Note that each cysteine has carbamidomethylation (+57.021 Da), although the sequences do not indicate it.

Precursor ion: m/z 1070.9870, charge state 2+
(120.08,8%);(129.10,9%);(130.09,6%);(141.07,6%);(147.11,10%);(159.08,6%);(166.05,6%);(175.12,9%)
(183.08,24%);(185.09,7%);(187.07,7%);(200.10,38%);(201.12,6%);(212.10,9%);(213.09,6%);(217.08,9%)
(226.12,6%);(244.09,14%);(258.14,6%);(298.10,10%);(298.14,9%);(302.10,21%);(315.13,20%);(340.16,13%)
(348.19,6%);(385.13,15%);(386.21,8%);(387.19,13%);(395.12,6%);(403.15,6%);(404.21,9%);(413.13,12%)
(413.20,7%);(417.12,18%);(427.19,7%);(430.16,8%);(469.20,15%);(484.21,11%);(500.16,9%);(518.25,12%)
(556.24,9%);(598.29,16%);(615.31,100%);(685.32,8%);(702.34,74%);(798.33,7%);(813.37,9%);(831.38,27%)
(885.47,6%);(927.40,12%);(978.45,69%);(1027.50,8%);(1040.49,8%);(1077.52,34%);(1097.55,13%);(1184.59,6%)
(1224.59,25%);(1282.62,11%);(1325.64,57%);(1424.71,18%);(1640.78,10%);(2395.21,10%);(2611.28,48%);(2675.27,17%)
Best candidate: AQDN(deam)ADTVTFVFESPNQEK (near certain)
Modifications: deamidation on N4; Theoretical neutral mass: 2139.9597 Da; Precursor mass error: -0.1 ppm; Order not fixed by the main ion series: A1-Q2, D6-T7, Q17-E18
Identified fragments: 120.08: immonium F, 129.10: y_1-H2O, 130.09: y_1-NH3, 147.11: y_1, 159.08: N(deam)A-CO internal, 183.08: b_2-NH3, 185.09: SP internal, 187.07: N(deam)A internal, 200.10: b_2, 201.12: TV internal, 212.10: PN internal, 217.08: DT internal, 244.09: QD internal, 258.14: y_2-H2O, 298.10: b_3-NH3, 302.10: DN(deam)A internal, 315.13: b_3, 340.16: PNQ internal, 348.19: VTF internal, 386.21: y_3-H2O, 387.19: y_3-NH3, 403.15: N(deam)ADT internal, 404.21: y_3, 413.13: b_4-NH3, 417.12: DN(deam)AD internal, 427.19: SPNQ internal, 430.16: b_4, 469.20: PNQE internal, 518.25: y_4, 598.29: y_5-NH3, 615.31: y_5, 685.32: y_6-NH3, 702.34: y_6, 798.33: b_8-H2O, 813.37: y_7-H2O, 831.38: y_7, 978.45: y_8, 1077.52: y_9, 1224.59: y_10, 1325.64: y_11, 1424.71: y_12, 1640.78: y_14

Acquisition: Organisms in this study: Spodoptera frugiperda and Trichoplusia ni. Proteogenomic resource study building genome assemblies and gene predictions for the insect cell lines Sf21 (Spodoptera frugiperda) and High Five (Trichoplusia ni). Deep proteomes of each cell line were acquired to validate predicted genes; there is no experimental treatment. Sample conditions: strain: Sf21; material: cells; extract: tryptic peptides, high pH reversed-phase prefractionated; method: MaxQuant Andromeda peak list, HCD FTMS. Cleaved with trypsin. Peaks come from MaxQuant's processed lists, in which most multiply charged fragments are given as 1+.